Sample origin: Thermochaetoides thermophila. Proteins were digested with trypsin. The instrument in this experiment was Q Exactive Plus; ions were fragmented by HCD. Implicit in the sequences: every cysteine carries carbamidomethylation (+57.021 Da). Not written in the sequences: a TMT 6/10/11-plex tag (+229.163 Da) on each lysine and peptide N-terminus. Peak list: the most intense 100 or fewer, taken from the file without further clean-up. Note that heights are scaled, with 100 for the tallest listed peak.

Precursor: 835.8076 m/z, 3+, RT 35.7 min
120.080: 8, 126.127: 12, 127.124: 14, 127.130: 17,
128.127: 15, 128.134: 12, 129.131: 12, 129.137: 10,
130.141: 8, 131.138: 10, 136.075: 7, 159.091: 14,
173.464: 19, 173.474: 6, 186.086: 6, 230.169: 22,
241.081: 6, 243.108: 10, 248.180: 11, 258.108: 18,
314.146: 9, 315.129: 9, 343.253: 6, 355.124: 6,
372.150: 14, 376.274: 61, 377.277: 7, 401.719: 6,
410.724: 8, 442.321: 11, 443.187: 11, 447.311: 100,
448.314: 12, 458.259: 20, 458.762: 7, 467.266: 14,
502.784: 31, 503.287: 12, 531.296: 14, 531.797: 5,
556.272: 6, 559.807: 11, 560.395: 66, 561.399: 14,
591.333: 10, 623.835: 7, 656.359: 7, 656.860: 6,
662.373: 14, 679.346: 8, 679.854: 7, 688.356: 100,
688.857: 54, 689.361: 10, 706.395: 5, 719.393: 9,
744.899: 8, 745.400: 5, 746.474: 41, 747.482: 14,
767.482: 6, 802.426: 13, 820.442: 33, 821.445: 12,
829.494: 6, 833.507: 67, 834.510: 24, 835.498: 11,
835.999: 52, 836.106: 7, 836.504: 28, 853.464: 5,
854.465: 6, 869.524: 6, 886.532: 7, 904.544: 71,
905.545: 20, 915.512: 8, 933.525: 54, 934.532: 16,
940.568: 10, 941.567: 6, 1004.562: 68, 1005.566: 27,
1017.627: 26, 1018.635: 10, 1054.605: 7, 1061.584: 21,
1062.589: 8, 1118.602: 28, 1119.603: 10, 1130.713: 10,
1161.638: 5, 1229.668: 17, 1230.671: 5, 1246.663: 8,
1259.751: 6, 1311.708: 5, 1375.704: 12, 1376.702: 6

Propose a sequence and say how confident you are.
M[+15.9949]LTAGTLAGGQELLASWLAK
Conf.: 99%

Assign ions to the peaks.
126.13  reporter ion
127.12  reporter ion
127.13  reporter ion
128.13  reporter ion
128.13  reporter ion
129.13  reporter ion
129.14  reporter ion
130.14  reporter ion
131.14  reporter ion
159.09  W immonium
186.09  int GQ
230.17  tag ion
243.11  int GGQ
258.11  int QE
314.15  int AGGQ
315.13  int GQE
372.15  int GGQE
376.27  y1
377.28  y1 13C
447.31  y2
448.31  y2 13C
560.40  y3
561.40  y3 13C
591.33  b3
662.37  b4
719.39  b5
746.47  y4
747.48  y4 13C
802.43  b6-H2O
820.44  b6
821.45  b6 13C
833.51  y5
834.51  y5 13C
869.52  b7-CH4SO
886.53  y6-H2O
904.54  y6
905.55  y6 13C
915.51  b7-H2O
933.53  b7
934.53  b7 13C
940.57  b8-CH4SO
941.57  b8-CH4SO 13C
1004.56  b8
1005.57  b8 13C
1017.63  y7
1018.64  y7 13C
1054.61  b10-CH4SO
1061.58  b9
1062.59  b9 13C
1118.60  b10
1119.60  b10 13C
1130.71  y8
1246.66  b11
1259.75  y9
1311.71  b12-CH4SO
1375.70  b12
1376.70  b12 13C